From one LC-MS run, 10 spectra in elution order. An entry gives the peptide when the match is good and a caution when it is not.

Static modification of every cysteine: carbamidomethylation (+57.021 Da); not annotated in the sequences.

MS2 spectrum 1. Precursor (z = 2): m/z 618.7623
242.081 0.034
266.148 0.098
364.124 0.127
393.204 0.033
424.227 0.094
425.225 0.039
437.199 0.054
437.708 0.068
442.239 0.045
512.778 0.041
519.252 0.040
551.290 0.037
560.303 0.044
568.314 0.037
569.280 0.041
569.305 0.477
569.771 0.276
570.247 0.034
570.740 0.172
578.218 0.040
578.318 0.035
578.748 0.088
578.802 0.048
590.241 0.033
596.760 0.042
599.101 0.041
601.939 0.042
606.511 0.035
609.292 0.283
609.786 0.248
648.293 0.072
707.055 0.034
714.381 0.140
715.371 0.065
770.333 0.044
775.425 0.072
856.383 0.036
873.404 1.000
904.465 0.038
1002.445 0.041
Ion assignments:
y4: 519.252
y5 +E: 648.293
y7 +PQ: 873.404
b3 +S[Phospho]PV: 364.124
y7-NH3: 856.383
b3-H3PO4: 266.148
prec-H3PO4^2: 569.771
internal PQESQ: 570.247
Rank 1: S[Phospho]PVPQESQER, 60%
Neutral mass: 1235.510 Da

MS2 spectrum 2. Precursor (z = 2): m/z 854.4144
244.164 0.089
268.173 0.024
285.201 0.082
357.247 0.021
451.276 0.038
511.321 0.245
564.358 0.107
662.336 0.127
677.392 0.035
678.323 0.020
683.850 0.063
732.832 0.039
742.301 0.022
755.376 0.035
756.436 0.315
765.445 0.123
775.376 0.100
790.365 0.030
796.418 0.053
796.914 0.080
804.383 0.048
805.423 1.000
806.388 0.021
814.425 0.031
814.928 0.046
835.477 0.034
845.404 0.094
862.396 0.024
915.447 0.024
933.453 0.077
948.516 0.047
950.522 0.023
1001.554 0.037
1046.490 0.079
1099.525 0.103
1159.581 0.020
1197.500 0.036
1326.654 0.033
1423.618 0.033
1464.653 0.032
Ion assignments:
y2 +PK: 244.164
y3 +L: 357.247
y5 +PG: 511.321
y6 +S[Phospho]: 678.323
y7 +P: 775.376
y8 +S: 862.396
y10 +PS: 1046.490
y11 +L: 1159.581
y13 +PS[Phospho]: 1423.618
y14^2 +R: 790.365
b2 +KR: 285.201
b5 +PS[Phospho]L: 662.336
b8 +PSS: 933.453
b10 +PS[Phospho]: 1197.500
b13 +PGL: 1464.653
b13^2: 732.832
y7-H3PO4: 677.392
y10-H3PO4: 948.516
b2-NH3: 268.173
b4-H3PO4: 451.276
b5-H3PO4: 564.358
b8-H3PO4: 835.477
b8-H2O: 915.447
b10-H3PO4: 1099.525
b13-H3PO4^2: 683.850
prec-H3PO4^2: 805.423
prec-H2O^2: 845.404
Rank 1: KRPS[Phospho]LPSSPS[Phospho]PGLPK, 99%
Calculated monoisotopic mass: 1706.8158 Da | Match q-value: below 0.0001 | Neutral mass: 1706.814 Da

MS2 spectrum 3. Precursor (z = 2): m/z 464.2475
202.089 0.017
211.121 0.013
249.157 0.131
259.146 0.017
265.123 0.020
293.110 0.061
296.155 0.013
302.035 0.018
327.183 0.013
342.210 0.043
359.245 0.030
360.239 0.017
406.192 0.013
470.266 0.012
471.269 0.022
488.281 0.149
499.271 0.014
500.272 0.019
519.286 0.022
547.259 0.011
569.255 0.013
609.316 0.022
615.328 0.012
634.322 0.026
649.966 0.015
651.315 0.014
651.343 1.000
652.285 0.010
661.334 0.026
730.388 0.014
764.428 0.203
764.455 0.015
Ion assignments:
y4: 488.281
y5 +Y: 651.343
y6 +L: 764.428
b4: 569.255
y3-NH3: 342.210
y4-H2O: 470.266
y5-NH3: 634.322
b2-H2O: 259.146
a2: 249.157
internal YE: 293.110
internal LYE: 406.192
Rank 1: YLYEIAR, 90%
Calculated monoisotopic mass: 926.4862 Da | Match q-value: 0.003 | Neutral mass: 926.480 Da

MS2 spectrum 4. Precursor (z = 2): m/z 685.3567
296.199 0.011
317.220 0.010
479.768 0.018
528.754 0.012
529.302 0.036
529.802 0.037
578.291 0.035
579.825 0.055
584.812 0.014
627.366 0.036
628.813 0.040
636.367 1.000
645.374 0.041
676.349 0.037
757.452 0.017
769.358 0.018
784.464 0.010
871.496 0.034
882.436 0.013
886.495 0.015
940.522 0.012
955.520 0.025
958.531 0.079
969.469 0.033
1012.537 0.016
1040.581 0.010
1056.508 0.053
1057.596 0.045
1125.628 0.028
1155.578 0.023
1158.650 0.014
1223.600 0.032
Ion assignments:
y3 +GLK: 317.220
y9: 1056.508
y9^2: 528.754
y10 +V: 1155.578
y10^2: 578.291
y11^2 +T: 628.813
b11: 1223.600
y5-H2O: 529.302
y9-H3PO4: 958.531
y9-H3PO4^2: 479.768
y10-H3PO4: 1057.596
y11-H3PO4: 1158.650
y11-H3PO4^2: 579.825
b3-H2O: 296.199
b9-H3PO4: 955.520
b10-H3PO4: 1012.537
b11-H3PO4: 1125.628
prec-H3PO4^2: 636.367
prec-H2O^2: 676.349
Rank 1: LTVTS[Phospho]LQETGLK, 45%; else LTVTSLQET[Phospho]GLK, 30%; else LTVT[Phospho]SLQETGLK, 20%
Neutral mass: 1368.699 Da

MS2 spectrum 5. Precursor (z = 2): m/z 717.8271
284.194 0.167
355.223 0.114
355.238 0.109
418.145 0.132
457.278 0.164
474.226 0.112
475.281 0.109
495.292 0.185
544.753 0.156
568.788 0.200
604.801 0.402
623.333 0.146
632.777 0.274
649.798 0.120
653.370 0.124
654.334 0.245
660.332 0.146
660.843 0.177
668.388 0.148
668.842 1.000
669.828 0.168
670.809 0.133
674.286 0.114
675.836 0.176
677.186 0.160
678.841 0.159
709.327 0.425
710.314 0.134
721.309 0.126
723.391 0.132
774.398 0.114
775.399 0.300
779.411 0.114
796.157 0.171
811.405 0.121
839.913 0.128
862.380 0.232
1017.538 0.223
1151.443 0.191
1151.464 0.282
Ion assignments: no ion series assigned
Rank 1: unassigned
Neutral mass: 1433.640 Da

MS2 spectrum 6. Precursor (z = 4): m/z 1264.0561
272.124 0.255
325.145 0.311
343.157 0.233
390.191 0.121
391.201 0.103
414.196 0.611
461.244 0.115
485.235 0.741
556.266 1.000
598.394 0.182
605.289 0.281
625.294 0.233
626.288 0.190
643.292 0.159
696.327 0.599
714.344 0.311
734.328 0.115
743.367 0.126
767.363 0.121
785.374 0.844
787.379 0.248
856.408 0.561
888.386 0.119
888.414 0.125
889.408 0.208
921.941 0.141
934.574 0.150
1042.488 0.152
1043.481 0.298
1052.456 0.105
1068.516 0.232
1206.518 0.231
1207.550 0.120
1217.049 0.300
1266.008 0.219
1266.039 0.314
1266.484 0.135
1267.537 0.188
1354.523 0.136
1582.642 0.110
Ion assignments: no ion series assigned
Rank 1: no reliable match
Neutral mass: 5052.195 Da

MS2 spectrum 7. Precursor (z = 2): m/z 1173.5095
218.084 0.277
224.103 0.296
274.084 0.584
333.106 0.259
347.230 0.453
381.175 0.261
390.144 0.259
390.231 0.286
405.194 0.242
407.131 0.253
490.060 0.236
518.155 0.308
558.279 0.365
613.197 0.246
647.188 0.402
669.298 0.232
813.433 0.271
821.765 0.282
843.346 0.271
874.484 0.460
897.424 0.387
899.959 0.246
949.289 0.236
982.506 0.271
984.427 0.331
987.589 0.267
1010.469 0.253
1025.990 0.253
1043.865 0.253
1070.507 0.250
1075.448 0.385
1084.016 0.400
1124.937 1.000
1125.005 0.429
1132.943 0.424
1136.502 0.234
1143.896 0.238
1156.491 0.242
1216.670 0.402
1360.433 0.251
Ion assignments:
y3 +VTK: 347.230
y8: 874.484
y9 +I: 987.589
y11 +QT: 1216.670
b3-H3PO4: 274.084
b5-H3PO4: 518.155
b6-H3PO4: 647.188
Rank 1: M[Oxidation]S[Phospho]GEDEQQEQTIAEDLVVTK, 85%
Calculated monoisotopic mass: 2344.9982 Da | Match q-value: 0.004 | Neutral mass: 2345.004 Da

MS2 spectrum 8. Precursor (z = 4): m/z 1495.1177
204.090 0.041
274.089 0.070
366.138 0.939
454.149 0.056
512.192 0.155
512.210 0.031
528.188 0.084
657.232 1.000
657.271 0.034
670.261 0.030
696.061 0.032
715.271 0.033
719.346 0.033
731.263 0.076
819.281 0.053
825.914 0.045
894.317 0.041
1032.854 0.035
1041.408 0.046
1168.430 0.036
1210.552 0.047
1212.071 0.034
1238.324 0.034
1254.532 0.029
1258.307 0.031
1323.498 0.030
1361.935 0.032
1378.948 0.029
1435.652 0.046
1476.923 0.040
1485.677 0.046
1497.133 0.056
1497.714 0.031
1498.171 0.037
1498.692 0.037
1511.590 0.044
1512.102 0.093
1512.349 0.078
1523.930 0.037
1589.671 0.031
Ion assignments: no ion series assigned
Rank 1: unassigned
Neutral mass: 5976.442 Da

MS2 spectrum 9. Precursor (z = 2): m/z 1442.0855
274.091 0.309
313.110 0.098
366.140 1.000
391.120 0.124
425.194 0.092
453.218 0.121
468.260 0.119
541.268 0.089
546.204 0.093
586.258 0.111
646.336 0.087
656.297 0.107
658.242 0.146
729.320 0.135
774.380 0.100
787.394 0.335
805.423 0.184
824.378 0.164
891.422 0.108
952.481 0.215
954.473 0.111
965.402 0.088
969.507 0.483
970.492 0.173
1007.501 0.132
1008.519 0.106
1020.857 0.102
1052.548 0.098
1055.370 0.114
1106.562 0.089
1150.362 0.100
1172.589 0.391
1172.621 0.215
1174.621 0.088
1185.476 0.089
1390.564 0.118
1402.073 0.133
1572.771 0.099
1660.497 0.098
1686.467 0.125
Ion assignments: no ion series assigned
Rank 1: unassigned
Neutral mass: 2882.156 Da

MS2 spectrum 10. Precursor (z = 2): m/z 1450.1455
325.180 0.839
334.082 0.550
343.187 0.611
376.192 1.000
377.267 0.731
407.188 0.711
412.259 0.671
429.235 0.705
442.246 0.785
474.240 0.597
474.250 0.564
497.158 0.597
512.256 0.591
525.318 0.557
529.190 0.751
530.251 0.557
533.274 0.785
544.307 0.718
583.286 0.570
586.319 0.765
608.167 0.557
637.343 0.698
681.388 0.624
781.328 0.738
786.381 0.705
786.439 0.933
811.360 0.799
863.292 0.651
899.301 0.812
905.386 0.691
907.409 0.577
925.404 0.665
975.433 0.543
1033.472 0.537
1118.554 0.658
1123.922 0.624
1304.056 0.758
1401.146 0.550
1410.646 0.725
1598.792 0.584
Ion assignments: no ion series assigned
Rank 1: unassigned
Neutral mass: 2898.276 Da

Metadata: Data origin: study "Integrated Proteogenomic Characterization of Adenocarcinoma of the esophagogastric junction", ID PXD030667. The sample analysed here came from Homo sapiens. Digestion was done with trypsin. MS instrument: autoflex.